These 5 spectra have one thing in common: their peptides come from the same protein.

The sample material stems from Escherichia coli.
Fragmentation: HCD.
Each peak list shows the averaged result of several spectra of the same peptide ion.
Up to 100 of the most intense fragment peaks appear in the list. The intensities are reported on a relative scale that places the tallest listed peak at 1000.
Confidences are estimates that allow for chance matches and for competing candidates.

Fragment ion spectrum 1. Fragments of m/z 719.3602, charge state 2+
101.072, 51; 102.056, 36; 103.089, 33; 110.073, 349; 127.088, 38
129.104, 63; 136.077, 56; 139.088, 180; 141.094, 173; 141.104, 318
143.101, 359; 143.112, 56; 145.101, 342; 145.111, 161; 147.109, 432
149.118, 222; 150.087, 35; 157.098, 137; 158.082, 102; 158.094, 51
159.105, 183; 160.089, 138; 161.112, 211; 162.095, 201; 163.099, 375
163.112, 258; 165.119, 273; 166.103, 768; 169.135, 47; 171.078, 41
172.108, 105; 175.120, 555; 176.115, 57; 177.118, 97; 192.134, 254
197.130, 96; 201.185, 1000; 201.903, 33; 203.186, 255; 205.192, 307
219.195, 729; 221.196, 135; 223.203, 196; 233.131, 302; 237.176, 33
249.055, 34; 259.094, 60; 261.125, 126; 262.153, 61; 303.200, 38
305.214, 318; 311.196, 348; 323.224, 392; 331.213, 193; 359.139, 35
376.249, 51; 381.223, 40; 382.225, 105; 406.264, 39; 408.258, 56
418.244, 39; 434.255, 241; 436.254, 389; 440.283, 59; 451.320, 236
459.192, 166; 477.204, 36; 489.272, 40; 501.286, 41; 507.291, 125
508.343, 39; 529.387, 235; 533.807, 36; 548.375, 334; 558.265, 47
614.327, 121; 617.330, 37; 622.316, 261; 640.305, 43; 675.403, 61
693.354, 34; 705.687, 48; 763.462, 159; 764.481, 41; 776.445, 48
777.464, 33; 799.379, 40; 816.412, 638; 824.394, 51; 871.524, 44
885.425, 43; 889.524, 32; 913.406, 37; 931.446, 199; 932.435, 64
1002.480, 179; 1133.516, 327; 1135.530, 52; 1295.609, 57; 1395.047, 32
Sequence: [+304.2054]-MAN[+0.9840]AMGPEGVR
Reliability: very strong
Competing matches: -
Explained peaks:
y1 175.120
y3 331.213
y6 614.327
y8 816.412
y9 931.446
y10 1002.480
b1 436.254
b2 507.291
b3 622.316
b4 693.354
b5 824.394
y1-17 158.094
y8-17 799.379
y9-18 913.406
b2-18 489.272
a1 408.258
immonium E 102.056
cleaved tag 305.214
y9+i 932.435

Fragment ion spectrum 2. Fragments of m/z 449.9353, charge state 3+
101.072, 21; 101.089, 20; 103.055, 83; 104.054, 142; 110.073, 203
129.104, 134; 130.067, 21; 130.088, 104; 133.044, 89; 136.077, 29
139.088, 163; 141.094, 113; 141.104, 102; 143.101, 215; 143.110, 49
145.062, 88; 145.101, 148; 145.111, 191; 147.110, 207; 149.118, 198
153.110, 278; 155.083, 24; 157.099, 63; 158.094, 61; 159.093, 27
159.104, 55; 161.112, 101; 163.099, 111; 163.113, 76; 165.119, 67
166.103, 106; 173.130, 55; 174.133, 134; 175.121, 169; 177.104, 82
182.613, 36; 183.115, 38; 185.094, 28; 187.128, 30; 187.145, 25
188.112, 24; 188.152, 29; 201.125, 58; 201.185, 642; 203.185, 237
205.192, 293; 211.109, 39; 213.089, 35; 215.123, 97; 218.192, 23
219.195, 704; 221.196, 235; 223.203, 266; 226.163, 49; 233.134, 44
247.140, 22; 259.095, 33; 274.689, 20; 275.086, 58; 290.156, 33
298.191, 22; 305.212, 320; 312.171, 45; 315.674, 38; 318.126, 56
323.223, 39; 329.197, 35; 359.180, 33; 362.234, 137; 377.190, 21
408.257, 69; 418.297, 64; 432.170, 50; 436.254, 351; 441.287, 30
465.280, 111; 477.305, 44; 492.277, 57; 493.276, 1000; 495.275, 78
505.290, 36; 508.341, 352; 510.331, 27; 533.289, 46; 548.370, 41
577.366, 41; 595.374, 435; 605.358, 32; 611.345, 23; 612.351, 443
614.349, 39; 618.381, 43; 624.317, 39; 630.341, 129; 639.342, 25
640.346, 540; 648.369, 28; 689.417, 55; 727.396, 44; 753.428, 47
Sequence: [+304.2054]-MGFLSGK[+304.2054]
Reliability: very strong
Competing matches: -
Explained peaks:
y1(2+) 226.163
y2 508.341
y3 595.374
y3(2+) 298.191
b1 436.254
b2 493.276
b3 640.346
b4 753.428
y3-18 577.366
a1 408.257
a2 465.280
a3 612.351
immonium M 104.054
cleaved tag 305.212

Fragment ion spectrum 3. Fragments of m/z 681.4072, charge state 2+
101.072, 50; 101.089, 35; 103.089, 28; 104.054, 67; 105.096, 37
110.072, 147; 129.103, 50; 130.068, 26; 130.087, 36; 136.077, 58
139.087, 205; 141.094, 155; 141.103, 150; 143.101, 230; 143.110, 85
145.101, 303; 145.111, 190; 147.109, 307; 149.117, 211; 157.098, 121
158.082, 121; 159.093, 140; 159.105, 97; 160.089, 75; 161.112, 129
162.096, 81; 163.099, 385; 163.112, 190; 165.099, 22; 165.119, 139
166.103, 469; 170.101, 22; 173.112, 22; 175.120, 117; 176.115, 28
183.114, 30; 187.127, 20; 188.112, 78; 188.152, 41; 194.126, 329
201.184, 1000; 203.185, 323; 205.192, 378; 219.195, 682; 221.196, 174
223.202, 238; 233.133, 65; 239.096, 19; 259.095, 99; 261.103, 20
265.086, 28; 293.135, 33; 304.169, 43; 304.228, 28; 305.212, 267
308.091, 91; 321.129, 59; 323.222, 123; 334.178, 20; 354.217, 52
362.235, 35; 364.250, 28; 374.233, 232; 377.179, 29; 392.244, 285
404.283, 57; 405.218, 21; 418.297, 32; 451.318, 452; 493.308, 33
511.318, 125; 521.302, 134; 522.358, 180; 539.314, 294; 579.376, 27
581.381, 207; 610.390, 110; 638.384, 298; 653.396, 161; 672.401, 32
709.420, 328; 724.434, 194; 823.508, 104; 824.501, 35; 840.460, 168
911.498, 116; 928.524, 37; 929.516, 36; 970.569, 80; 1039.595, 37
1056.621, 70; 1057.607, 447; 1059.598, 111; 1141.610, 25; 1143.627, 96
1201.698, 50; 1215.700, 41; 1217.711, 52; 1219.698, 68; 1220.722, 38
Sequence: [+304.2054]-SFVAMAK[+304.2054]
Reliability: very strong
Competing matches: -
Explained peaks:
y1 451.318
y2 522.358
y3 653.396
y4 724.434
y5 823.508
y6 970.569
b1 392.244
b2 539.314
b3 638.384
b4 709.420
b5 840.460
b6 911.498
b2-18 521.302
a1 364.250
a2 511.318
a3 610.390
parent-18(2+) 672.401
immonium M 104.054
cleaved tag 305.212
y5+i 824.501

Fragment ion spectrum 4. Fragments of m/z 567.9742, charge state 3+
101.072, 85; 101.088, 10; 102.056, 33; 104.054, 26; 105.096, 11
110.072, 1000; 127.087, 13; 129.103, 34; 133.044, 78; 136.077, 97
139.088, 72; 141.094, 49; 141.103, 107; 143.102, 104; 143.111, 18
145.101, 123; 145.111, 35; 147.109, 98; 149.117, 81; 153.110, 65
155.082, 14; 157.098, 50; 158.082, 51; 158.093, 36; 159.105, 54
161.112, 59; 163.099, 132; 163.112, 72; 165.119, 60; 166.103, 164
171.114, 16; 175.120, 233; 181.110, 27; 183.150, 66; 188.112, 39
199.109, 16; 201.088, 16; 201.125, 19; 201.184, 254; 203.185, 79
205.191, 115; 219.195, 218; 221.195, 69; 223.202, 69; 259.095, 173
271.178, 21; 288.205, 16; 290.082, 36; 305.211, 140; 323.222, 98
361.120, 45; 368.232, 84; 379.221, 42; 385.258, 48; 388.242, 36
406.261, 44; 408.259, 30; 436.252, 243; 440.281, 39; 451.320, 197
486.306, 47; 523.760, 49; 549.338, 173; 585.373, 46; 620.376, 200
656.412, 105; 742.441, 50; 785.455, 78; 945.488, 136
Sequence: [+304.2054]-MLAHC[+57.0215]EAVTPIR
Reliability: very strong
Competing matches: -
Explained peaks:
y1 175.120
y2 288.205
y3 385.258
y4 486.306
y5 585.373
y6 656.412
y7 785.455
y8 945.488
b1 436.252
b2 549.338
b3 620.376
b4(2+) 379.221
b6(2+) 523.760
y1-17 158.093
y2-17 271.178
y3-17 368.232
a1 408.259
int. AV 171.114
int. TP 199.109
int. EA 201.088
int. VT 201.125
int. C[+57.0215]E 290.082
int. C[+57.0215]EA 361.120
immonium E 102.056
immonium M 104.054
immonium H 110.072
immonium C(cam) 133.044
cleaved tag 305.211

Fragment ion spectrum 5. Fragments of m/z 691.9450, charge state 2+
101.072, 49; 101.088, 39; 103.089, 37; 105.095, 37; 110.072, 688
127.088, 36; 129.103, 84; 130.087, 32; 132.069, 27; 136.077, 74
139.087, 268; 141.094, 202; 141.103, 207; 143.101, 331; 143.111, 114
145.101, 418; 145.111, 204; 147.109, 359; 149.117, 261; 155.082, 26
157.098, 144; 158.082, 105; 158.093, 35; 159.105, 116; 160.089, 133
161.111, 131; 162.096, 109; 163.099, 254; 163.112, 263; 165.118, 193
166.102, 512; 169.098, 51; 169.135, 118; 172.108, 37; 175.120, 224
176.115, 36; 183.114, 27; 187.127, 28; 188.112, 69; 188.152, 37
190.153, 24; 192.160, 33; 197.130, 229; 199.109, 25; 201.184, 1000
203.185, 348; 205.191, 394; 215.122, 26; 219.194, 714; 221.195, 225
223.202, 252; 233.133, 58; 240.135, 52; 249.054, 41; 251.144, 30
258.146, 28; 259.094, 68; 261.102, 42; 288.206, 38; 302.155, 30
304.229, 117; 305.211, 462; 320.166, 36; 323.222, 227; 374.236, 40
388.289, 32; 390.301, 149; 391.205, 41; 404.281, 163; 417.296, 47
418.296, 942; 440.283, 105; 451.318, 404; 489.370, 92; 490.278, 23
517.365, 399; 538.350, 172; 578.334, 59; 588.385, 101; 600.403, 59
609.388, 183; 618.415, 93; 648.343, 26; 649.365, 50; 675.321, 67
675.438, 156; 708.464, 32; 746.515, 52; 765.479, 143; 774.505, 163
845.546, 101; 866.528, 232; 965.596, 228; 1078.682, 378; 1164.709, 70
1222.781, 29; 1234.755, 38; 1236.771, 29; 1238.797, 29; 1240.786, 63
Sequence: [+304.2054]-LVTGVASK[+304.2054]
Reliability: very strong
Competing matches: -
Explained peaks:
y1 451.318
y2 538.350
y3 609.388
y4 708.464
y5 765.479
y6 866.528
y7 965.596
b1 418.296
b2 517.365
b3 618.415
b4 675.438
b5 774.505
b6 845.546
y5-18(2+) 374.236
b3-18 600.403
a1 390.301
a2 489.370
a5 746.515
int. VTG-18 240.135
int. VTG 258.146
cleaved tag 305.211

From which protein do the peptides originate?
Enoyl-[acyl-carrier-protein] reductase [NADH] FabI (fabI, P0AEK4).

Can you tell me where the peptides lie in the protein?
MGFLSGK (1-7), LVTGVASK (10-17), SFVAMAK (123-129), MANAMGPEGVR (173-183), MLAHCEAVTPIR (206-217).

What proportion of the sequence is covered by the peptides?
Sequence coverage: 45/262 residues, 17%.